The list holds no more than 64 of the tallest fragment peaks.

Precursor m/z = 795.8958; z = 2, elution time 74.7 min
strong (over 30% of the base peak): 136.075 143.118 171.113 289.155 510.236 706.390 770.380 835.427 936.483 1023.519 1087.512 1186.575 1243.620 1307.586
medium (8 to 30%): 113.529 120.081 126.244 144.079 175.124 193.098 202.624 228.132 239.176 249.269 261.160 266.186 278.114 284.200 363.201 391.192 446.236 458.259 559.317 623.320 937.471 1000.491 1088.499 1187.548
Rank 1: GLIGYSTEFLSM(+15.99)TR, 0.99
PTMs: oxidation on M12
Elemental formula: C70H111N17O23S
Matched intensity: 61%
Backbone bonds with an ion: 7 of 13
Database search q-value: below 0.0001
Neutral mass: 1589.777 Da
Ions assigned:
- 120.081: imm(F)
- 136.075: imm(Y)
- 143.118: a2
- 171.113: b2
- 266.186: b3-H2O
- 284.200: b3
- 446.236: y4-CH4SO
- 510.236: y4
- 623.320: y5
- 706.390: y6-CH4SO
- 770.380: y6
- 835.427: y7-CH4SO
- 936.483: y8-CH4SO
- 1000.491: y8
- 1023.519: y9-CH4SO
- 1087.512: y9
- 1186.575: y10-CH4SO
- 1307.586: y11

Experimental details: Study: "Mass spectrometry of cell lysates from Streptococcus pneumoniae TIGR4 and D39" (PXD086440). Species listed for the study: Streptococcus pneumoniae TIGR4 and Streptococcus pneumoniae D39. The enzyme used for digestion was trypsin. The mass spectrometer used for acquisition was Q Exactive HF.